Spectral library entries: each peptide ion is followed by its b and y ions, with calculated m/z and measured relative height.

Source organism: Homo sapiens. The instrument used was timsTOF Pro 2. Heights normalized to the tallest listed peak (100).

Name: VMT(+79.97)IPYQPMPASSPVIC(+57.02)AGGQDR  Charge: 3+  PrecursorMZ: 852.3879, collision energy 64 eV
175.1190; 23 [y1] | 231.1162; 53 [b2] | 238.1166; 11 [y4++] | 290.1459; 17 [y2] | 418.2045; 26 [y3]
438.7032; 20 [y8++] | 475.2260; 36 [y4] | 488.2375; 40 [y9++] | 532.2474; 34 [y5] | 536.7639; 19 [y10++]
580.2798; 14 [y11++] | 603.2845; 43 [y6] | 622.2670; 13 [b5] | 763.3152; 100 [y7] | 876.3992; 41 [y8]
975.4677; 15 [y9] | 1010.4417; 17 [b8] | 1072.5168; 20 [y20++] | 1072.5204; 25 [y10] | 1228.5441; 19 [y22++]
1238.5349; 6 [b10] | 1246.5845; 12 [y12] | 1317.6216; 5 [y13] | 1396.6041; 8 [b12] | 1414.6743; 2 [y14]
1483.6361; 9 [b13] | 1545.7148; 13 [y15] | 1642.7676; 6 [y16] | 1933.8895; 8 [y18]

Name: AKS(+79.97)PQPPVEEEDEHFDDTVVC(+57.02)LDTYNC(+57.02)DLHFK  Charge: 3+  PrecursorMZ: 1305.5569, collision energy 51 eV
200.1394; 61 [b2] | 294.1812; 69 [y2] | 367.1377; 44 [b3] | 431.2401; 37 [y3] | 544.3242; 45 [y4]
592.2491; 98 [b5] | 659.3511; 53 [y5] | 689.3018; 32 [b6] | 694.2925; 58 [b12++] | 786.3546; 19 [b7]
793.3423; 8 [y12++] | 819.3818; 73 [y6] | 827.3433; 48 [b14++] | 842.8765; 100 [y13++] | 885.4230; 53 [b8]
933.4247; 39 [y7] | 958.3909; 32 [b16++] | 1014.4656; 22 [b9] | 1015.9044; 49 [b17++] | 1057.9615; 69 [y17++]
1066.4282; 38 [b18++] | 1096.4880; 17 [y8] | 1115.9624; 59 [b19++] | 1165.4967; 58 [b20++] | 1197.5358; 81 [y9]
1200.0251; 83 [y19++] | 1302.0540; 54 [b22++] | 1312.5626; 52 [y10] | 1359.5675; 43 [b23++] | 1387.5778; 62 [b12]
1425.6467; 51 [y11] | 1515.6239; 74 [y24++] | 1516.6204; 49 [b13] | 1565.1581; 23 [y25++] | 1585.6774; 88 [y12]
1613.6844; 39 [y26++] | 1628.6598; 49 [b27++] | 1653.6792; 52 [b14] | 1662.2108; 55 [y27++] | 1684.7458; 43 [y13]
1726.2401; 66 [y28++] | 1742.7153; 45 [b29++] | 1774.7665; 41 [y29++] | 1783.8142; 32 [y14] | 1800.7477; 43 [b15]
1884.8619; 41 [y15] | 1999.8888; 19 [y16]

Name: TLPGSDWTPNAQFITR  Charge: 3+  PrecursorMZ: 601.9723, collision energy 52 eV
276.1666; 100 [y2] | 389.2507; 86 [y3] | 536.3191; 33 [y4] | 735.4148; 48 [y6] | 849.4577; 81 [y7]
858.3992; 88 [b8] | 946.5105; 75 [y8] | 1047.5582; 84 [y9]

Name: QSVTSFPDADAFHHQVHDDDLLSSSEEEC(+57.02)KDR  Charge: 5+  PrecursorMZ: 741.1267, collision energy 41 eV
175.1190; 100 [y1] | 216.0979; 39 [b2] | 290.1459; 2 [y2] | 483.2033; 9 [y7++] | 578.2715; 8 [y4]
707.3141; 9 [y5] | 836.3567; 7 [y6] | 965.3993; 9 [y7] | 1048.4581; 8 [b10] | 1052.4313; 8 [y8]
1081.4688; 8 [y18++] | 1226.4954; 7 [y10] | 1339.5795; 6 [y11] | 1452.6635; 9 [y12] | 1682.7174; 7 [y14]

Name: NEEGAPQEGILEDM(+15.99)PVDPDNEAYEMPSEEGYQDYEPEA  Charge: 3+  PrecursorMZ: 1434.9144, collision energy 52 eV
316.1503; 100 [y3] | 445.1929; 79 [y4] | 501.1940; 78 [b5] | 723.2832; 61 [y6] | 726.3053; 60 [b7]
855.3479; 47 [b8] | 1025.4535; 51 [b10] | 1138.5375; 54 [b11] | 1200.4691; 54 [y10] | 1267.5801; 46 [b12]
1513.5966; 56 [y13] | 1529.6425; 33 [b14] | 1725.7635; 40 [b16] | 1840.7905; 25 [b17]

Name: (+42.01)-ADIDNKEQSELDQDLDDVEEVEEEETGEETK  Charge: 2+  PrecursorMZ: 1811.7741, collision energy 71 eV
457.1929; 61 [b4] | 563.2672; 27 [y5] | 664.3148; 44 [y6] | 699.3308; 69 [b6] | 828.3734; 75 [b7]
956.4319; 100 [b8] | 1043.4640; 68 [b9] | 1172.5066; 65 [b10] | 1180.4852; 29 [y10] | 1279.5536; 13 [y11]
1400.6176; 52 [b12] | 1408.5962; 52 [y12] | 1537.6388; 57 [y13] | 1751.7341; 64 [y15] | 1756.7872; 15 [b15]
1866.7611; 27 [y16] | 1871.8141; 29 [b16] | 1986.8411; 13 [b17]

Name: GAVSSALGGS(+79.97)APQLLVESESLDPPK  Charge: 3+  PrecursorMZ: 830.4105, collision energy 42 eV
129.0659; 71 [b2] | 147.1128; 52 [y1] | 228.1343; 100 [b3] | 456.2453; 65 [y4] | 501.2429; 37 [y9++]
569.3293; 47 [y5] | 700.3624; 56 [b9] | 952.4561; 21 [y18++]

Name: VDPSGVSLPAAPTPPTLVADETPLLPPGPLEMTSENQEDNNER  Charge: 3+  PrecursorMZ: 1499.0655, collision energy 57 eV
175.1190; 55 [y1] | 555.2773; 73 [b6] | 755.3934; 64 [b8] | 904.3755; 89 [y7] | 923.4833; 47 [b10]
931.8947; 100 [y16++] | 994.5204; 77 [b11] | 1018.4185; 69 [y8] | 1028.9475; 67 [y18++] | 1190.5579; 38 [y21++]
1192.6208; 10 [b13] | 1335.5408; 31 [y11] | 1595.6238; 20 [y13] | 1870.9016; 27 [y35++] | 1959.8348; 12 [y17]

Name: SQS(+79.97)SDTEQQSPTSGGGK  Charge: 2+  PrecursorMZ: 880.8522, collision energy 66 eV
216.0979; 58 [b2] | 318.1772; 32 [y4] | 405.2092; 38 [y5] | 506.2569; 41 [y6] | 603.3097; 100 [y7]
690.3417; 64 [y8] | 815.2455; 41 [b7] | 818.4003; 61 [y9] | 946.4589; 21 [y10] | 1075.5015; 15 [y11]
1158.3947; 20 [b10] | 1176.5491; 33 [y12] | 1291.5760; 43 [y13] | 1545.6064; 58 [y15]